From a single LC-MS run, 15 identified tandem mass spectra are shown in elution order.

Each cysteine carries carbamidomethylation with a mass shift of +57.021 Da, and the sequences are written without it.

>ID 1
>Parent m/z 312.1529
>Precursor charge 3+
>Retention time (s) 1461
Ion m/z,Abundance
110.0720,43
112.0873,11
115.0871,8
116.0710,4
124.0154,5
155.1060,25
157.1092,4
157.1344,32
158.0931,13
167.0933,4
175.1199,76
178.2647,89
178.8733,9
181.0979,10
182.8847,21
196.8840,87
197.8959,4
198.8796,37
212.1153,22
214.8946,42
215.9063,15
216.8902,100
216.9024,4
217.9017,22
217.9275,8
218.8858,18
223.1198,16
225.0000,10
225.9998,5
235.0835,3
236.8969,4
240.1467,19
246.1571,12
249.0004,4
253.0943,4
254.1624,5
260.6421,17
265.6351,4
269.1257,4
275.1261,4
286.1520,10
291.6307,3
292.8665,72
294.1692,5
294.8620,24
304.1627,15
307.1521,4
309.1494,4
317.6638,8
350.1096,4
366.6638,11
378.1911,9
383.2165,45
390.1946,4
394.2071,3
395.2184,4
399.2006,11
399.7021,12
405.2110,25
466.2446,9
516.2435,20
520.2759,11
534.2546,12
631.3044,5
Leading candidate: M(ox)RPETER
ID confidence: 99%
Cleavages seen: 6 of 6
Species: Rhizobium etli
Precursor neutral mass: 933.437 Da
Matched peaks: 112.0873 immonium R-NH3 | 157.1092 y1-H2O | 158.0931 y1-NH3 | 175.1199 y1 | 240.1467 b2-CH4SO | 286.1520 y2-H2O | 304.1627 y2 | 307.1521 y5-H2O^2+ | 394.2071 y6^2+ | 405.2110 y3 | 466.2446 b4-CH4SO | 516.2435 y4-H2O | 534.2546 y4 | 631.3044 y5

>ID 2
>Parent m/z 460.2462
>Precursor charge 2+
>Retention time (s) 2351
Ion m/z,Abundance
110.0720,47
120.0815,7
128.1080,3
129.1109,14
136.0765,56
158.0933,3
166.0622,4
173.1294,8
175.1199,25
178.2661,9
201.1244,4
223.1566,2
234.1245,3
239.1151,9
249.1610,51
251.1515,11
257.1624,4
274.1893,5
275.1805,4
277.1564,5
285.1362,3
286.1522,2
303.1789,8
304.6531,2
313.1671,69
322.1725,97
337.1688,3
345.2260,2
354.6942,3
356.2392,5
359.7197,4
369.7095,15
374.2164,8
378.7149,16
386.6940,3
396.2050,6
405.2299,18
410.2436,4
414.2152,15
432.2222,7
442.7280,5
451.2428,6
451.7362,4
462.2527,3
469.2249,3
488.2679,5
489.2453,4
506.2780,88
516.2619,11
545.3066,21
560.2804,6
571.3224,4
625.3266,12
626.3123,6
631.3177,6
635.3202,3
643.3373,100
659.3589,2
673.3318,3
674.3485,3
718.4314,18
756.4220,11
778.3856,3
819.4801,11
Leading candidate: YLHTMVR
ID confidence: 99%
Cleavages seen: 6 of 6
Species: Rhizobium etli
Precursor neutral mass: 918.478 Da
Matched peaks: 110.0720 immonium H | 136.0765 immonium Y | 158.0933 y1-NH3 | 175.1199 y1 | 223.1566 internal LH-CO | 239.1151 internal HT | 249.1610 a2 | 251.1515 internal LH | 257.1624 y2-NH3 | 274.1893 y2 | 277.1564 b2 | 313.1671 y5-H2O^2+ | 322.1725 y5^2+ | 369.7095 y6-H2O^2+ | 378.7149 y6^2+ | 396.2050 b3-H2O | 405.2299 y3 | 414.2152 b3 | 451.2428 p-H2O^2+ | 451.7362 p-NH3^2+ | 469.2249 internal HTMV | 488.2679 y4-H2O | 506.2780 y4 | 625.3266 y5-H2O | 626.3123 y5-NH3 | 643.3373 y5 | 756.4220 y6

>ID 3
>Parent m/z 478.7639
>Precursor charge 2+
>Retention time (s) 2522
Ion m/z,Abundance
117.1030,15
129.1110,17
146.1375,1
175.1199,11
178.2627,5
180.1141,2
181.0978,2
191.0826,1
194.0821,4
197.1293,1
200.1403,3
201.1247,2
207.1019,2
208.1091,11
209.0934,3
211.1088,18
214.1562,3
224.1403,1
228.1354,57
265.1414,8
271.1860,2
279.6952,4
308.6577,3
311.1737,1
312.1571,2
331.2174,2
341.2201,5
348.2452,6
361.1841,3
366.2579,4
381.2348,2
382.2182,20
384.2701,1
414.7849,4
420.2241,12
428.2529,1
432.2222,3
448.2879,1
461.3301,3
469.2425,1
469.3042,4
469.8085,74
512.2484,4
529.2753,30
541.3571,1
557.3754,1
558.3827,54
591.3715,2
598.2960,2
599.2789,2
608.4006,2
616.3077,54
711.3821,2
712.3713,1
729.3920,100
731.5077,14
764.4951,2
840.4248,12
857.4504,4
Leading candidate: VQISPAGER
ID confidence: 99%
Cleavages seen: 7 of 8
Species: Rhizobium etli
Precursor neutral mass: 955.513 Da
Matched peaks: 175.1199 y1 | 200.1403 a2 | 201.1247 internal IS | 211.1088 b2-NH3 | 228.1354 b2 | 265.1414 y5^2+ | 308.6577 y6^2+ | 341.2201 b3 | 361.1841 y3 | 420.2241 y8-H2O^2+ | 428.2529 b4 | 432.2222 y4 | 512.2484 y5-NH3 | 529.2753 y5 | 598.2960 y6-H2O | 599.2789 y6-NH3 | 616.3077 y6 | 711.3821 y7-H2O | 712.3713 y7-NH3 | 729.3920 y7 | 840.4248 y8-NH3 | 857.4504 y8

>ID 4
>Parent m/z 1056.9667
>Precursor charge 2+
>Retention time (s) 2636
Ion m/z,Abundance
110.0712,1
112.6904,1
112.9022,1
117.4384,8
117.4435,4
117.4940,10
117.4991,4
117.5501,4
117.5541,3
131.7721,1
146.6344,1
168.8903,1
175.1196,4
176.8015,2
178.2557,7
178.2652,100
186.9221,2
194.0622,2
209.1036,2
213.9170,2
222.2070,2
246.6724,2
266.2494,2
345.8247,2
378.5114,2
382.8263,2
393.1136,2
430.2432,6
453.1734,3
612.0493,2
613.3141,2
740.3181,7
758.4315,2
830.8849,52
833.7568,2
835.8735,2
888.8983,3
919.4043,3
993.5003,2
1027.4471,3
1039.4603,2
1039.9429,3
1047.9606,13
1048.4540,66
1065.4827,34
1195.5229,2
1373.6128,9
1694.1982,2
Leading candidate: HAEDMRPLDEQSNCPASR
ID confidence: 90%
Cleavages seen: 7 of 17
Species: Rhizobium etli
Precursor neutral mass: 2111.919 Da
Matched peaks: 110.0712 immonium H | 175.1196 y1 | 209.1036 b2 | 430.2432 y4 | 453.1734 b4 | 740.3181 b6 | 830.8849 y14^2+ | 919.4043 y8 | 1047.9606 p-H2O^2+ | 1048.4540 y9 | 1065.4827 b9 | 1373.6128 y12

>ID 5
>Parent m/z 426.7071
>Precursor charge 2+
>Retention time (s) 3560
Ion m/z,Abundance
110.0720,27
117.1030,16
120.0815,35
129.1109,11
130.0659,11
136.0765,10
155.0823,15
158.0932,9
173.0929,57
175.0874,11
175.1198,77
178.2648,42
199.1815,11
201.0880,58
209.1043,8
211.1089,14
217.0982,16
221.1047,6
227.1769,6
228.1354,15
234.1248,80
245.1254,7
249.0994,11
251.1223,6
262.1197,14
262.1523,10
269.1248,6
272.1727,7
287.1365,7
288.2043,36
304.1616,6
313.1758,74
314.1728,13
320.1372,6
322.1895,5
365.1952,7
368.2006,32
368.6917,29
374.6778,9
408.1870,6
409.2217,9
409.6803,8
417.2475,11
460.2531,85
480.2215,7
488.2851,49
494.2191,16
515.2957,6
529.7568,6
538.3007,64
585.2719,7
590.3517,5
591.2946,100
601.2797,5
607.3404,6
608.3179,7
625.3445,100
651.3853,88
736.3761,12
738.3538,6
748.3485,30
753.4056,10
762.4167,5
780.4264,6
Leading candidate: NFMGVER
ID confidence: 99%
Cleavages seen: 4 of 6
Species: Rhizobium etli
Precursor neutral mass: 851.400 Da
Matched peaks: 120.0815 immonium F | 158.0932 y1-NH3 | 175.1198 y1 | 234.1248 a2 | 262.1197 b2 | 287.1365 y2-NH3 | 304.1616 y2 | 460.2531 y4 | 591.2946 y5
Looks chimeric with: AELLYSR/2 at m/z 426.24, with 201.0880 b2 | 262.1523 y2 | 314.1728 b3 | 538.3007 y4 | 651.3853 y5 | 780.4264 y6

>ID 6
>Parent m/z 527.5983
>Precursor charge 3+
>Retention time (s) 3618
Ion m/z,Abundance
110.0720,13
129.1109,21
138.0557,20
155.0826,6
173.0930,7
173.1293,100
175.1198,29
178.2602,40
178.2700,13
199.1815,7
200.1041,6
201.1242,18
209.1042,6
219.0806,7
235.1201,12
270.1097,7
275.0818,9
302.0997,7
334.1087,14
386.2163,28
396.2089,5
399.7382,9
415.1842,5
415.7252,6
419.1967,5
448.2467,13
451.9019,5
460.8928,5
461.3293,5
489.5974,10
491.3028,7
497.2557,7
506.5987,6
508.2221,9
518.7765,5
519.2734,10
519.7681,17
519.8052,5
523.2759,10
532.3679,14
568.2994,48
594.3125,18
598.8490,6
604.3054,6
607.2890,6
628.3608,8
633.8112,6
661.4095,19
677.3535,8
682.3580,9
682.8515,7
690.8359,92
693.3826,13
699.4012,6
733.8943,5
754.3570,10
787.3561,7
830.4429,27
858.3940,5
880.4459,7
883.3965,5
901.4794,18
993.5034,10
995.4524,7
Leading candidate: SIGGCIYHVAHPGGR
ID confidence: 99%
Cleavages seen: 9 of 14
Species: Rhizobium etli
Precursor neutral mass: 1579.773 Da
Matched peaks: 110.0720 immonium H | 155.0826 internal PG | 173.1293 a2 | 175.1198 y1 | 201.1242 b2 | 209.1042 internal AH | 235.1201 internal HP | 275.0818 internal GGC | 386.2163 y4 | 415.7252 y8^2+ | 460.8928 y13^3+ | 497.2557 y9^2+ | 523.2759 y5 | 594.3125 y6 | 633.8112 y11^2+ | 690.8359 y13^2+ | 693.3826 y7 | 830.4429 y8 | 993.5034 y9

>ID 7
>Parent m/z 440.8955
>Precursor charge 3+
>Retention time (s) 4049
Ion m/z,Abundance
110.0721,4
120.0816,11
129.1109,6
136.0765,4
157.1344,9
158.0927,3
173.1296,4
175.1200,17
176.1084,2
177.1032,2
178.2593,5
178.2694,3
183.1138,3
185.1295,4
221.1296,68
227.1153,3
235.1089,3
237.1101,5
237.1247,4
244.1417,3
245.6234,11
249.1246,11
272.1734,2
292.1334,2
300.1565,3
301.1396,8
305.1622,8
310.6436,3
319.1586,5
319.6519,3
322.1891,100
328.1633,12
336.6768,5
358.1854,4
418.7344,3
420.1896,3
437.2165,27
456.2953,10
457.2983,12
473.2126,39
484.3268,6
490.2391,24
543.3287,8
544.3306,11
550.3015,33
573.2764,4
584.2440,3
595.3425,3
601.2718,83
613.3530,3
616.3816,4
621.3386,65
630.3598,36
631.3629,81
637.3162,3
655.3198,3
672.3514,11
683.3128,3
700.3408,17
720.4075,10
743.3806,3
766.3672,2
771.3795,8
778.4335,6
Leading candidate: SRNDQVALDFR
ID confidence: 99%
Cleavages seen: 9 of 10
Species: Rhizobium etli
Precursor neutral mass: 1319.665 Da
Matched peaks: 120.0816 immonium F | 157.1344 internal AL-CO | 158.0927 y1-NH3 | 175.1200 y1 | 185.1295 internal AL | 227.1153 b2-NH3 | 237.1101 b4^2+ | 244.1417 b2 | 292.1334 b5-H2O^2+ | 300.1565 internal ALD | 301.1396 b5^2+ | 305.1622 y2-NH3 | 322.1891 y2 | 358.1854 b3 | 420.1896 y3-NH3 | 437.2165 y3 | 473.2126 b4 | 550.3015 y4 | 573.2764 a5 | 584.2440 b5-NH3 | 601.2718 b5 | 621.3386 y5 | 683.3128 b6-NH3 | 700.3408 b6 | 720.4075 y6 | 743.3806 a7 | 771.3795 b7

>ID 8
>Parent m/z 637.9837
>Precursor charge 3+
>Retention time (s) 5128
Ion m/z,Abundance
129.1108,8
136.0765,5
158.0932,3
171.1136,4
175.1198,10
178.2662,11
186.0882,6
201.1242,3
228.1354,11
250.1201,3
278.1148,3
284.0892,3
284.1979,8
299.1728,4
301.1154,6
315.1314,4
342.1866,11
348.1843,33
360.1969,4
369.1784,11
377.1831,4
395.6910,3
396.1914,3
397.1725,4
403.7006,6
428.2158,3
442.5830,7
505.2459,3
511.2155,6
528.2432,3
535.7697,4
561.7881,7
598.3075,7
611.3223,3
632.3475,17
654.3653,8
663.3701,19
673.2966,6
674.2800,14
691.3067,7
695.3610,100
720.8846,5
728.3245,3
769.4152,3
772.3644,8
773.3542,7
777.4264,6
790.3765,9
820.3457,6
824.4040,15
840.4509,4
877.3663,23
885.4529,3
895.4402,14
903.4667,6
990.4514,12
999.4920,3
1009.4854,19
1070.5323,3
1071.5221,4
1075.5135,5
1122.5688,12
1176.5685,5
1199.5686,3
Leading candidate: QGDINYVLNAEPGSHAAR
ID confidence: 99%
Cleavages seen: 11 of 17
Species: Rhizobium etli
Precursor neutral mass: 1910.929 Da
Matched peaks: 136.0765 immonium Y | 158.0932 a2 | 175.1198 y1 | 186.0882 b2 | 228.1354 internal IN | 250.1201 internal NY-CO | 278.1148 internal NY | 284.0892 b3-NH3 | 299.1728 internal LNA | 301.1154 b3 | 315.1314 internal NAE | 348.1843 y7^2+ | 377.1831 internal NYV | 396.1914 b4-H2O | 397.1725 b4-NH3 | 403.7006 y8-H2O^2+ | 428.2158 internal LNAE | 505.2459 y10^2+ | 511.2155 b5-NH3 | 528.2432 b5 | 561.7881 y11^2+ | 598.3075 y6 | 611.3223 y12^2+ | 673.2966 b6-H2O | 674.2800 b6-NH3 | 691.3067 b6 | 695.3610 y7 | 772.3644 b7-H2O | 773.3542 b7-NH3 | 790.3765 b7 | 824.4040 y8 | 885.4529 b8-H2O | 895.4402 y9 | 903.4667 b8 | 999.4920 b9-H2O | 1009.4854 y10 | 1070.5323 b10-H2O | 1071.5221 b10-NH3 | 1122.5688 y11 | 1199.5686 b11-H2O

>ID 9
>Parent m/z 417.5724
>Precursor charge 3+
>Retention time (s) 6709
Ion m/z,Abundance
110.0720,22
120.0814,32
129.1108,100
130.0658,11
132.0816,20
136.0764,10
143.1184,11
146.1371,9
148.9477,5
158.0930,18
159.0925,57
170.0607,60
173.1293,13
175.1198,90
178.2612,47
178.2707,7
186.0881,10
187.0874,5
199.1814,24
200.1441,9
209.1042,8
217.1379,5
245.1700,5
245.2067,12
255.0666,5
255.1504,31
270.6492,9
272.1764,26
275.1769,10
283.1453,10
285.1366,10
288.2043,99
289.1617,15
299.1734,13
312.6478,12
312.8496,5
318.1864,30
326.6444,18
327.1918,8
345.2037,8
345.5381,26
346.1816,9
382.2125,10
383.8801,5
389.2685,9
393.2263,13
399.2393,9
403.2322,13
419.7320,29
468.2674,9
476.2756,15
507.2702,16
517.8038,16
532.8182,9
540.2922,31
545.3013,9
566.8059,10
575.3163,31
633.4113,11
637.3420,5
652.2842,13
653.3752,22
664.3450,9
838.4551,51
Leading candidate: WLIGQLHDIR
ID confidence: 99%
Cleavages seen: 8 of 9
Species: Rhizobium etli
Precursor neutral mass: 1249.695 Da
Matched peaks: 110.0720 immonium H | 158.0930 y1-NH3 | 159.0925 immonium W | 175.1198 y1 | 186.0881 internal GQ | 270.6492 y4^2+ | 272.1764 a2 | 288.2043 y2 | 299.1734 internal IGQ | 318.1864 y5-H2O^2+ | 327.1918 y5^2+ | 382.2125 y6-H2O^2+ | 403.2322 y3 | 419.7320 y7^2+ | 476.2756 y8^2+ | 532.8182 y9^2+ | 540.2922 y4 | 653.3752 y5 | 838.4551 y7

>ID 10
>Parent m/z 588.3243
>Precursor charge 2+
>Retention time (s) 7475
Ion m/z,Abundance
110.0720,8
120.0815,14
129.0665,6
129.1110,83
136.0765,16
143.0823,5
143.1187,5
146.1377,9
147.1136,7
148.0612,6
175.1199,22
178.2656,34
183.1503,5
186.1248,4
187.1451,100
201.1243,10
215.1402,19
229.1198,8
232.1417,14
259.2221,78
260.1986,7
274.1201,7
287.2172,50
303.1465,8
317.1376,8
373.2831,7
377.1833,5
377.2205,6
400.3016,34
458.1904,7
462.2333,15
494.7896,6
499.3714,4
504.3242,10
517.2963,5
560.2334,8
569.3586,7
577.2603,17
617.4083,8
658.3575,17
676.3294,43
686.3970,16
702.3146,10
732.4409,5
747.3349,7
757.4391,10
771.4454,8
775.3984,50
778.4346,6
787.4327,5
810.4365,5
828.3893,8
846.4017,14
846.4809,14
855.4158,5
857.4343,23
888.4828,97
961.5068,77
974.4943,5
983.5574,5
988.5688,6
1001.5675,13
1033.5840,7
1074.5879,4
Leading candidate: FSGLIITPDGR
ID confidence: 90%
Cleavages seen: 5 of 10
Species: Rhizobium etli
Precursor neutral mass: 1174.634 Da
Matched peaks: 120.0815 immonium F | 175.1199 y1 | 232.1417 y2 | 274.1201 b3-H2O | 377.2205 y7-H2O^2+ | 658.3575 y6 | 732.4409 b7 | 771.4454 y7

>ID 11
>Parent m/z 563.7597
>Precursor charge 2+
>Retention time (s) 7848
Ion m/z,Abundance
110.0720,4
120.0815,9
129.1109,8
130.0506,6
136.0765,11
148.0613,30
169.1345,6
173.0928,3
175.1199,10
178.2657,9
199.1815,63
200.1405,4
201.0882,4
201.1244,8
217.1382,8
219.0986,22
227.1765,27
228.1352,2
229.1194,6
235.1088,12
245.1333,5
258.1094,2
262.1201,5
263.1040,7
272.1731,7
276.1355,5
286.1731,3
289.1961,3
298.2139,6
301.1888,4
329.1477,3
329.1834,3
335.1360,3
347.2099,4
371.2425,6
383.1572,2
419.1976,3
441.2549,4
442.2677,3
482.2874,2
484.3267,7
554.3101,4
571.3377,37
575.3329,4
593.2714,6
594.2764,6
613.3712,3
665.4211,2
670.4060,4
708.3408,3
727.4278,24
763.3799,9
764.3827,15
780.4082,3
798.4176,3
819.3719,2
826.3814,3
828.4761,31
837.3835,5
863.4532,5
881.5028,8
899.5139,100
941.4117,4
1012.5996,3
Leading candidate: LMSTFQEAAE
ID confidence: 90%
Cleavages seen: 5 of 9
Species: Rhizobium etli
Precursor neutral mass: 1125.505 Da
Matched peaks: 120.0815 immonium F | 130.0506 y1-H2O | 148.0613 y1 | 201.0882 y2-H2O | 217.1382 a2 | 219.0986 y2 | 245.1333 b2 | 708.3408 b6 | 819.3719 b7-H2O | 837.3835 b7
Looks chimeric with: LIATGVPIWR/2 at m/z 563.34, with 175.1199 y1 | 227.1765 b2 | 298.2139 b3 | 571.3377 y4 | 670.4060 y5 | 727.4278 y6 | 828.4761 y7 | 899.5139 y8 | 1012.5996 y9

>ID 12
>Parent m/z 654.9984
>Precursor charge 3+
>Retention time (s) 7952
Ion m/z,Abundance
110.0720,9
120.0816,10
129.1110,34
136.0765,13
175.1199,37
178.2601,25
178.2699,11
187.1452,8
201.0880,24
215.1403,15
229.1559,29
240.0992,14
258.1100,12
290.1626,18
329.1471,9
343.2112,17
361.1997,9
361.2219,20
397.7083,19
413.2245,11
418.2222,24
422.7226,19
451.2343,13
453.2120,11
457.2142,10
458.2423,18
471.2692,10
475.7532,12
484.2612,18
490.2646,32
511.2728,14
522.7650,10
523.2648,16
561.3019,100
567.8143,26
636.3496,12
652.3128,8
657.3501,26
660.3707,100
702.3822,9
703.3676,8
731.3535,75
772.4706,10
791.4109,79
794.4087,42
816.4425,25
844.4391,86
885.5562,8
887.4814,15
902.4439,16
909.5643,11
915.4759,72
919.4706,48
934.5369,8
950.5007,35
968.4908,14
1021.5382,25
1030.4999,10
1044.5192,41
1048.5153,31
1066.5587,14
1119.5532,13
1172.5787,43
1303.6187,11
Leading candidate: RISEMGGLAEQMVAESVR
ID confidence: 99%
Cleavages seen: 10 of 17
Species: Rhizobium etli
Precursor neutral mass: 1961.973 Da
Matched peaks: 175.1199 y1 | 201.0880 internal AE | 240.0992 internal EQ-H2O | 258.1100 internal EQ | 329.1471 internal AEQ | 343.2112 y3-H2O | 361.2219 y3 | 422.7226 b8^2+ | 451.2343 y8-H2O^2+ | 458.2423 b9^2+ | 490.2646 y4 | 522.7650 b10^2+ | 561.3019 y5 | 652.3128 b12^2+ | 660.3707 y6 | 731.3535 b7 | 791.4109 y7 | 816.4425 a8 | 844.4391 b8 | 887.4814 a9 | 902.4439 y8-NH3 | 915.4759 b9 | 919.4706 y8 | 1030.4999 y9-H2O | 1044.5192 b10 | 1048.5153 y9 | 1119.5532 y10 | 1172.5787 b11 | 1303.6187 b12

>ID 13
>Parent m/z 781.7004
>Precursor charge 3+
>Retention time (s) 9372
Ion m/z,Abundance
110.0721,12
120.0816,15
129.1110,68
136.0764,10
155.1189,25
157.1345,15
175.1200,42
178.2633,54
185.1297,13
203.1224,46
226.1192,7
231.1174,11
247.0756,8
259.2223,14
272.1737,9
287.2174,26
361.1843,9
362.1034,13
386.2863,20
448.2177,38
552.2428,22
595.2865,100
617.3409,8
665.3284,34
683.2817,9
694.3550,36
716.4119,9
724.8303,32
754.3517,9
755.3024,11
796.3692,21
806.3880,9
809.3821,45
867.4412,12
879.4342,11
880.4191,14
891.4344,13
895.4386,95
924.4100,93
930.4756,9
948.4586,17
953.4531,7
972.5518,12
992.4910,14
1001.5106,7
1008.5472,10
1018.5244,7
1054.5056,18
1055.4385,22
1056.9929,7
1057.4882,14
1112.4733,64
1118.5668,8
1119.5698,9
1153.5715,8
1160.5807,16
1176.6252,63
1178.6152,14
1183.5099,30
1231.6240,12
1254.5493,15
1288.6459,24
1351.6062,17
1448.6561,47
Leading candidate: VMDDLAHLPPAAGMDDVFSADR
ID confidence: 99%
Cleavages seen: 14 of 21
Species: Rhizobium etli
Precursor neutral mass: 2342.079 Da
Matched peaks: 110.0721 immonium H | 120.0816 immonium F | 157.1345 internal LA-CO | 175.1200 y1 | 185.1297 internal LA | 203.1224 a2 | 231.1174 b2 | 247.0756 internal MD | 361.1843 y3 | 362.1034 internal MDD | 448.2177 y4 | 595.2865 y5 | 694.3550 y6 | 724.8303 y14^2+ | 809.3821 y7 | 867.4412 a8 | 895.4386 b8 | 924.4100 y8 | 992.4910 b9 | 1056.9929 y20^2+ | 1057.4882 y20^2+ isotope | 1112.4733 y10 | 1160.5807 b11 | 1183.5099 y11 | 1231.6240 b12 | 1254.5493 y12 | 1288.6459 b13 | 1351.6062 y13 | 1448.6561 y14

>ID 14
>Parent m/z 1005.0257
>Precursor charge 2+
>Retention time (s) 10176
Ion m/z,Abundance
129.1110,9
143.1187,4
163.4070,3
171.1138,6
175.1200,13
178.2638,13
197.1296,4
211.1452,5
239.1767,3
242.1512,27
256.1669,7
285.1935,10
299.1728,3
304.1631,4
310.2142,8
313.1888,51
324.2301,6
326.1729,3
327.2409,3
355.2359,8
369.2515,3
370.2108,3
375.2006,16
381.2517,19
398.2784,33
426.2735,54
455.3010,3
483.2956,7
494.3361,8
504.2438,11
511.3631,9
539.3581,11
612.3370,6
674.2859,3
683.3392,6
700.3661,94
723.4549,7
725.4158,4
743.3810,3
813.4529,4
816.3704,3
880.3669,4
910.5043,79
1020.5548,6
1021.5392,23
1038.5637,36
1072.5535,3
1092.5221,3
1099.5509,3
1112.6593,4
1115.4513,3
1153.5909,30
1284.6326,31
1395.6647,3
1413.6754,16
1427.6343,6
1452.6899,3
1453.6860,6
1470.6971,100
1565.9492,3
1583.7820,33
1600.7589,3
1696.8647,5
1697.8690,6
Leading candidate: GLAALIGEMDQPIPVEAER
ID confidence: 99%
Cleavages seen: 16 of 18
Species: Rhizobium etli
Precursor neutral mass: 2008.037 Da
Matched peaks: 143.1187 a2 | 171.1138 b2 | 175.1200 y1 | 197.1296 internal PV | 211.1452 internal PI | 242.1512 b3 | 256.1669 internal LAA | 285.1935 a4 | 304.1631 y2 | 310.2142 internal IPV | 313.1888 b4 | 326.1729 internal PVE | 355.2359 internal ALIG | 369.2515 internal LAAL | 375.2006 y3 | 398.2784 a5 | 426.2735 b5 | 504.2438 y4 | 511.3631 a6 | 539.3581 b6 | 683.3392 y6-NH3 | 700.3661 y6 | 813.4529 y7 | 910.5043 y8 | 1020.5548 y9-H2O | 1021.5392 y9-NH3 | 1038.5637 y9 | 1099.5509 b11 | 1153.5909 y10 | 1284.6326 y11 | 1395.6647 y12-H2O | 1413.6754 y12 | 1452.6899 y13-H2O | 1453.6860 y13-H2O isotope | 1470.6971 y13 | 1583.7820 y14 | 1696.8647 y15 | 1697.8690 y15 isotope

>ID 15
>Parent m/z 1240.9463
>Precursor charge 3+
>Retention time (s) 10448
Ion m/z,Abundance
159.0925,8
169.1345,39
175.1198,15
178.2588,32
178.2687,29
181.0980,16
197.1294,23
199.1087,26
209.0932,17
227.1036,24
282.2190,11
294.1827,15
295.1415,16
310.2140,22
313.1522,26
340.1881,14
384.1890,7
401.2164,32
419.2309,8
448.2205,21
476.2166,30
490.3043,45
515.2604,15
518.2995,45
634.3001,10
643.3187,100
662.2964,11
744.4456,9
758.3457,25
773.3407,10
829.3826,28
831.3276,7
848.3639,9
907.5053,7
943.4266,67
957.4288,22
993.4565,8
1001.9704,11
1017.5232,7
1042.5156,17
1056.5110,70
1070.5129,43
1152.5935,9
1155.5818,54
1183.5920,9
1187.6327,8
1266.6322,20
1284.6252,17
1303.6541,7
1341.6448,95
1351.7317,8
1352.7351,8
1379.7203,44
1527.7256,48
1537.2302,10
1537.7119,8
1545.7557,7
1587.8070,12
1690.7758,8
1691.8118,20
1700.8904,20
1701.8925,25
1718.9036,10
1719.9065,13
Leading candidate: EPIPVLPTVHYNMGGIPTNYWGEVLNADGANPER
ID confidence: 90%
Cleavages seen: 16 of 33
Species: Rhizobium etli
Precursor neutral mass: 3719.817 Da
Matched peaks: 159.0925 immonium W | 169.1345 internal PV-CO | 175.1198 y1 | 197.1294 internal PV | 199.1087 a2 | 209.0932 b2-H2O | 227.1036 b2 | 295.1415 internal PTN-H2O | 310.2140 internal IPV | 313.1522 internal PTN | 340.1881 b3 | 384.1890 y3-NH3 | 401.2164 y3 | 419.2309 b4-H2O | 476.2166 internal PTNY | 515.2604 y4 | 518.2995 b5-H2O | 634.3001 y12-NH3^2+ | 643.3187 y6 | 662.2964 internal PTNYW | 758.3457 y7 | 829.3826 y8 | 943.4266 y9 | 993.4565 y18-NH3^2+ | 1001.9704 y18^2+ | 1056.5110 y10 | 1155.5818 y11 | 1284.6252 y12 | 1341.6448 y13 | 1527.7256 y14 | 1587.8070 b15-H2O | 1690.7758 y15 | 1700.8904 b16-H2O | 1701.8925 b16-H2O isotope | 1718.9036 b16 | 1719.9065 b16 isotope

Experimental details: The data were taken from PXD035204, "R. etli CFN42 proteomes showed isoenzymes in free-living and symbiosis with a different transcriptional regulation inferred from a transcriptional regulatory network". The sample under study is from Rhizobium etli CFN 42. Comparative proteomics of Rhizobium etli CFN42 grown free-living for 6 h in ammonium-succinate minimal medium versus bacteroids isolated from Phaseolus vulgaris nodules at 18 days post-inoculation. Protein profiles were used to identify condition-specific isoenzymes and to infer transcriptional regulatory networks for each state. The sample: strain: CFN42; material: bacteroids from root nodules; setting: symbiosis with Phaseolus vulgaris; time: 18 days post-inoculation. Proteolytic enzyme: trypsin. Fragment spectra were generated by HCD and measured on LTQ.